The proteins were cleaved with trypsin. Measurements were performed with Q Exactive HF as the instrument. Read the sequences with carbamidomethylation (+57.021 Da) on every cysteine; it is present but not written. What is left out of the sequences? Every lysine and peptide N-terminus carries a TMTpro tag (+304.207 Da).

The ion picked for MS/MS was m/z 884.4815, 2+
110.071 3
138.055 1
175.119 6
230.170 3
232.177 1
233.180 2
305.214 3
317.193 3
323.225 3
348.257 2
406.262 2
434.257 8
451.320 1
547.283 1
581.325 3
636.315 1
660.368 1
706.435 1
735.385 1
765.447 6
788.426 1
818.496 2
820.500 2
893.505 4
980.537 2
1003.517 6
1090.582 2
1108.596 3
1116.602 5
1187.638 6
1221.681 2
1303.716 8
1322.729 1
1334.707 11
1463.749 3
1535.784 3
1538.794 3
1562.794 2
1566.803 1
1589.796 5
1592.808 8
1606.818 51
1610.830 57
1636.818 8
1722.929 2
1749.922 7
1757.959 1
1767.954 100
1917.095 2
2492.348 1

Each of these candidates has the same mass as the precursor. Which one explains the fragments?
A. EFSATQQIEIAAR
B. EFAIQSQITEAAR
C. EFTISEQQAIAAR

Option B, EFAIQSQITEAAR. Matches (b and y ions) = 6 for A, 17 for B and 6 for C.

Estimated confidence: 99%
Assigned peaks: 175.119 y1, 317.193 y3, 547.283 y5, 660.368 y6, 788.426 y7, 1003.517 y9, 1116.602 y10, 1187.638 y11, 1334.707 y12, 434.257 b1, 581.325 b2, 765.447 b4, 893.505 b5, 980.537 b6, 1108.596 b7, 1221.681 b8, 1322.729 b9, 1090.582 b7-18, 406.262 a1, 1767.954 parent, 305.214 tag ion